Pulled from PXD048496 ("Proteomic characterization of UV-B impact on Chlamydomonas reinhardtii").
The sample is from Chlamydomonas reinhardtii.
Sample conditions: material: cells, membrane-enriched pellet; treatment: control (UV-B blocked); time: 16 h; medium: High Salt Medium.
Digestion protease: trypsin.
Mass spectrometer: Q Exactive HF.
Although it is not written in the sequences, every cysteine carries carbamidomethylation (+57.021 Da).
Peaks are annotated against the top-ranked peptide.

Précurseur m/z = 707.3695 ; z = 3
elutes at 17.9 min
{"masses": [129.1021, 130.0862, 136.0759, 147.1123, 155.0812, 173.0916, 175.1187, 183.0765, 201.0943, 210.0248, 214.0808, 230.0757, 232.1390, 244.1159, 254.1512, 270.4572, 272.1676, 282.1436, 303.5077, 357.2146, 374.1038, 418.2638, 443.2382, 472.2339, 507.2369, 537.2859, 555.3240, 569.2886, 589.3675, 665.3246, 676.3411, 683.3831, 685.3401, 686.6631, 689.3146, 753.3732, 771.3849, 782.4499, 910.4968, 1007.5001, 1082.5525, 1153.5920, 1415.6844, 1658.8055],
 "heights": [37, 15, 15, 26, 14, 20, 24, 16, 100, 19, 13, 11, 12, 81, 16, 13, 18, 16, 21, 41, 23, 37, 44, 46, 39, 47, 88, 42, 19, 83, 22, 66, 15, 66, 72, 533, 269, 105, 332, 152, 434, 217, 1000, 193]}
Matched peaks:
147.1123 y1
418.2638 y4
555.3240 y5
683.3831 y6
782.4499 y7
910.4968 y9
1082.5525 y11
1153.5920 y12
771.3849 b7
129.1021 y1-H2O
130.0862 y1-NH3
183.0765 b2-H2O
282.1436 b3-H2O
753.3732 b7-H2O
173.0916 a2
230.0757 int(GDG)
357.2146 int(DKL)
Proposed peptides: {"EAVDKLDPVAGDGAVQHSAIK": "strong, 90%"}
Modifications: none
Molecular formula: C91H150N26O32
Error: -2.0 ppm
Intensity explained: 51%
Bond coverage: 9 of 20
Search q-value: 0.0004
Source protein: Uncharacterized protein (CHLRE_16g696000v5, A0A2K3CS95)
Residues: 816-836
Organism: Chlamydomonas reinhardtii
Precursor neutral mass: 2119.087 Da
Order not shown by the fragments: E1-D7, P8-V9, G11-D12, G13-A14, S18-I20